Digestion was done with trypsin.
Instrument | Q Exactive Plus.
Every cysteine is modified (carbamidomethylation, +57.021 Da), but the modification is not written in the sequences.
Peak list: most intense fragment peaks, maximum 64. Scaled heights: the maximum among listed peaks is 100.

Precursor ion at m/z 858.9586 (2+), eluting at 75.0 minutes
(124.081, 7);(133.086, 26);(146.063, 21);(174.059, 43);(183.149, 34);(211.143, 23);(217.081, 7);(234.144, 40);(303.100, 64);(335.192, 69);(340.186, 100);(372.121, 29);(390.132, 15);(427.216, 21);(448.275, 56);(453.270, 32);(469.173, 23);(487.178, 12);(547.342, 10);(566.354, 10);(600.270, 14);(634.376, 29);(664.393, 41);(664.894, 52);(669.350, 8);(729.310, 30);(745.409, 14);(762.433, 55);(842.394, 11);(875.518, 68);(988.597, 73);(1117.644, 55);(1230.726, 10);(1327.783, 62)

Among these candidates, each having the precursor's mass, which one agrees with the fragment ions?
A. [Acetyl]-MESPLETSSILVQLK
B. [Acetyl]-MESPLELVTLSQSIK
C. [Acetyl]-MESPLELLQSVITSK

(C)
Matches (b and y ions) = 11 for A, 13 for B and 18 for C.

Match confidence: 99%
Fragment assignments:
234.144,y2
335.192,y3
448.275,y4
547.342,y5
634.376,y6
762.433,y7
875.518,y8
988.597,y9
1117.644,y10
1230.726,y11
1327.783,y12
664.393,y12(2+)
174.059,b1
303.100,b2
390.132,b3
600.270,b5
729.310,b6
842.394,b7
745.409,y7-NH3
372.121,b3-H2O
469.173,b4-H2O
146.063,a1
183.149,internal PL-CO
211.143,internal PL
217.081,internal ES
340.186,internal PLE
427.216,internal ESPL
453.270,internal PLEL
566.354,internal PLELL
664.894,y12(2+) 13C